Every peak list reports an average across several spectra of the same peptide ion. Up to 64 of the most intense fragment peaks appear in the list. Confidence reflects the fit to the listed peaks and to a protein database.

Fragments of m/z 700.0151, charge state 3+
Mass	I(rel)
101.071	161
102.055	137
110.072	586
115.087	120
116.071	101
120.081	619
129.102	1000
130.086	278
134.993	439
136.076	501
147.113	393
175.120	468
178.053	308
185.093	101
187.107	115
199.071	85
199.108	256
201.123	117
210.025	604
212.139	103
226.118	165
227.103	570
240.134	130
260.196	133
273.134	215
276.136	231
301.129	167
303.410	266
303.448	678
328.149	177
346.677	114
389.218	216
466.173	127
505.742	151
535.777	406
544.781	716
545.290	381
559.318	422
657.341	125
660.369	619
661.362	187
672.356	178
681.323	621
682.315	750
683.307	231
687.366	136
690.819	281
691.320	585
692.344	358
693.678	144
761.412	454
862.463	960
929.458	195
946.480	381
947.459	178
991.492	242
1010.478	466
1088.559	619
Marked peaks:
y1 +K 147.113
y2 +L 260.196
y6 559.318
y7 +T 660.369
y8 +T 761.412
y9 +T 862.463
y10 +E 991.492
y11 +P 1088.559
y11^2+ 544.781
b2 +M[+15.9949]K 276.136
b3 +I 389.218
b6 +GVM[+15.9949] 692.344
b6^2+ 346.677
b9 +FGN 1010.478
b9^2+ 505.742
y1-H2O 129.102
y1-NH3 130.086
y11-H2O^2+ 535.777
b2-CH4SO 212.139
b9-CH4SO 946.480
int(PET) 328.149
int(M[+15.9949]FGN) 466.173
imm(E) 102.055
imm(F) 120.081
y11^2+ M+1 545.290
y7 M+1 661.362
Top candidate: M[+15.9949]KIGVM[+15.9949]FGNPETTTGGNALK - very high, 99%
Formula: C89H148N24O30S2; Monoisotopic mass: 2097.0235 Da; Intensity explained: 51%; Stretches of unproven order: M1-K2, G4-M6, F7-N9, G15-A18

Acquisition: The biological source of the sample is Escherichia coli. Fragmentation technique: HCD.